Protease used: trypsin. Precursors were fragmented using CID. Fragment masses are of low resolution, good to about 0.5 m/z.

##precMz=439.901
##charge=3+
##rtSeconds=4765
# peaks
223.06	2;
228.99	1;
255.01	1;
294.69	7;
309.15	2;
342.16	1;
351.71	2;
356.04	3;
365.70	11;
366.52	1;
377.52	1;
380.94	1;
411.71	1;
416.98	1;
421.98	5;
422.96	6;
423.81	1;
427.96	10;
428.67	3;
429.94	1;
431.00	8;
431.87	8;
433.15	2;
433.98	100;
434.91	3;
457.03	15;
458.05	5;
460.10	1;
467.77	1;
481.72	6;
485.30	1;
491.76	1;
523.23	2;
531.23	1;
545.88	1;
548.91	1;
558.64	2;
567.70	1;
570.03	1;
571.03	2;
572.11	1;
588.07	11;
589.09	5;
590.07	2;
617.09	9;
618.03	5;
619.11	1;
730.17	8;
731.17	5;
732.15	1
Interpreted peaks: 356.04 -> y3 +TVH, 457.03 -> y4 +T, 588.07 -> y5 +M, 294.69 -> y5++, 617.09 -> b6, 730.17 -> b7 +L, 365.70 -> b7++, 431.00 -> b8++ +M, 481.72 -> b9++ +T, 421.98 -> b8-H2O++, 433.98 -> prec-H2O+++, 458.05 -> y4 isotope, 589.09 -> y5 isotope, 618.03 -> b6 isotope, 731.17 -> b7 isotope
Rank 1: FGIVEALMTTVH
Probability correct: 99%
Competing matches: none
Intensity explained: 75%
Backbone bonds with an ion: 4 of 11
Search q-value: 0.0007
Termini: one end was not made by the enzyme
Order taken from the database: F1-A6, T10-H12